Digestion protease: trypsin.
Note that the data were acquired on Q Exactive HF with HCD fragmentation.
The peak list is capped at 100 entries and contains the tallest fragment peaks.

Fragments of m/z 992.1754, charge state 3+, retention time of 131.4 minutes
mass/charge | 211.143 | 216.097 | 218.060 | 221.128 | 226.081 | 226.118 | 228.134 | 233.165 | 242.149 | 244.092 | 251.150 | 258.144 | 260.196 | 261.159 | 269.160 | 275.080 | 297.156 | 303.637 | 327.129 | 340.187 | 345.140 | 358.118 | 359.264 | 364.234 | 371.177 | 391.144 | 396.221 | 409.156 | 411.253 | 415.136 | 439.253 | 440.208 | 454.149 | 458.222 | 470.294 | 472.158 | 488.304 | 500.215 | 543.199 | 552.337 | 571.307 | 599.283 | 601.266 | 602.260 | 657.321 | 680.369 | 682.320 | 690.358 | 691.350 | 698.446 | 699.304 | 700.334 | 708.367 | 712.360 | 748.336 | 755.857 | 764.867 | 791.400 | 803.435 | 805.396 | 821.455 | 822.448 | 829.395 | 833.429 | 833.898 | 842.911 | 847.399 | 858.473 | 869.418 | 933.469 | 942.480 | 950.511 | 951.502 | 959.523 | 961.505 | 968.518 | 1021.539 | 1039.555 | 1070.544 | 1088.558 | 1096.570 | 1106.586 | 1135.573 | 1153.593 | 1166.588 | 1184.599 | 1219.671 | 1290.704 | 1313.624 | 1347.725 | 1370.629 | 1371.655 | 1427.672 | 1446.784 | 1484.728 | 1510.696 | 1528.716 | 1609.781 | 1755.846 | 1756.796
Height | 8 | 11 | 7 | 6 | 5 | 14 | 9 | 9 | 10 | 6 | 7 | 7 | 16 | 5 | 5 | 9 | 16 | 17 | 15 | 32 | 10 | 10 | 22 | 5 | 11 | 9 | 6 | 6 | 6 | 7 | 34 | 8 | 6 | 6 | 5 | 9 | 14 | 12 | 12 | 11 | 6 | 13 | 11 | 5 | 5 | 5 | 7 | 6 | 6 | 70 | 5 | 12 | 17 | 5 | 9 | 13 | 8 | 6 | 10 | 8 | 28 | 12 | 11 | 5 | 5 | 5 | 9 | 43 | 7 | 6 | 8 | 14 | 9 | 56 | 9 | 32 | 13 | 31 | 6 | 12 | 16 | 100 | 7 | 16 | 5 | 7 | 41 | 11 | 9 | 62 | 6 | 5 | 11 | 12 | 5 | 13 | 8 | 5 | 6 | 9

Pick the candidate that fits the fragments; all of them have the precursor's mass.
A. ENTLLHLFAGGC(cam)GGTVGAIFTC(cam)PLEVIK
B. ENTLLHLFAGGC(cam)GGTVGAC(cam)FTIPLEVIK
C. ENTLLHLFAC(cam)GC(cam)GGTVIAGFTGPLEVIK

Selected: A, ENTLLHLFAGGC(cam)GGTVGAIFTC(cam)PLEVIK.

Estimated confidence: near certain
Annotated peaks:
y2: 260.196
y3: 359.264
y4: 488.304
y6: 698.446
y7: 858.473
y8: 959.523
y9: 1106.586
y10: 1219.671
y11: 1290.704
y12: 1347.725
y13: 1446.784
b2: 244.092
b3: 345.140
b4: 458.222
b5: 571.307
b6: 708.367
b7: 821.455
b8: 968.518
b9: 1039.555
b10: 1096.570
b11: 1153.593
b12: 1313.624
b12^2: 657.321
b13: 1370.629
b14: 1427.672
b15: 1528.716
b15^2: 764.867
b17^2: 842.911
b18: 1755.846
y4-18: 470.294
y8-17: 942.480
y16-18^2: 822.448
b2-18: 226.081
b3-18: 327.129
b4-18: 440.208
b6-18: 690.358
b6-17: 691.350
b7-18: 803.435
b8-18: 950.511
b8-17: 951.502
b9-18: 1021.539
b11-18: 1135.573
b15-18: 1510.696
b15-18^2: 755.857
b16-18: 1609.781
b16-18^2: 805.396
b17-18^2: 833.898
b18-18^2: 869.418
a2: 216.097
a6: 680.369
internal PL: 211.143
internal GC(cam): 218.060
internal VGA: 228.134
internal LF-28: 233.165
internal GAI: 242.149
internal LH: 251.150
internal GTV: 258.144
internal LF: 261.159
internal GGC(cam): 275.080
internal PLE: 340.187
internal LLH: 364.234
internal C(cam)PL: 371.177
internal PLEV: 439.253
internal C(cam)PLE: 500.215
internal PLEVI: 552.337